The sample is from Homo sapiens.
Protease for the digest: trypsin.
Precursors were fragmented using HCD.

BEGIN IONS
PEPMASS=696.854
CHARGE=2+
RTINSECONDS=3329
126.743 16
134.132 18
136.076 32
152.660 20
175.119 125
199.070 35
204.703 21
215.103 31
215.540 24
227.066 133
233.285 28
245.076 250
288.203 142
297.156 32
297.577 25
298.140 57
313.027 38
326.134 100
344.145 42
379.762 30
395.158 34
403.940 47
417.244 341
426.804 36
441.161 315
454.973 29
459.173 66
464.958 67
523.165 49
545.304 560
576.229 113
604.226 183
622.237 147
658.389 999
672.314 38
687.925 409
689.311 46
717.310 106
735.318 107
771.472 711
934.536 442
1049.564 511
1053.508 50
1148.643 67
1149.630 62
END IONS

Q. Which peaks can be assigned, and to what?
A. {"136.076": "Y immonium", "175.119": "y1", "215.103": "internal N[+0.9840]V", "227.066": "b2-H2O", "245.076": "b2", "288.203": "y2", "326.134": "b3-H2O", "344.145": "b3", "417.244": "y3", "441.161": "b4-H2O", "459.173": "b4", "545.304": "y4", "604.226": "b5-H2O", "622.237": "b5", "658.389": "y5", "717.310": "b6-H2O", "735.318": "b6", "771.472": "y6", "934.536": "y7", "1049.564": "y8"}

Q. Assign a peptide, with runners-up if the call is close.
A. EN[+0.9840]VDYIIQELR
Est. probability: 99%

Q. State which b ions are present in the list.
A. b2, b3, b4, b5 and b6.

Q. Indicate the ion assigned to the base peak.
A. m/z 658.389 = y5; the last 5 residues (IQELR), charge 1+.

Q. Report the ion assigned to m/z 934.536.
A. For m/z 934.536, the assignment is y7: the last 7 residues (YIIQELR), charge 1+.

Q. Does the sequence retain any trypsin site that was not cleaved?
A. Missed sites: 0.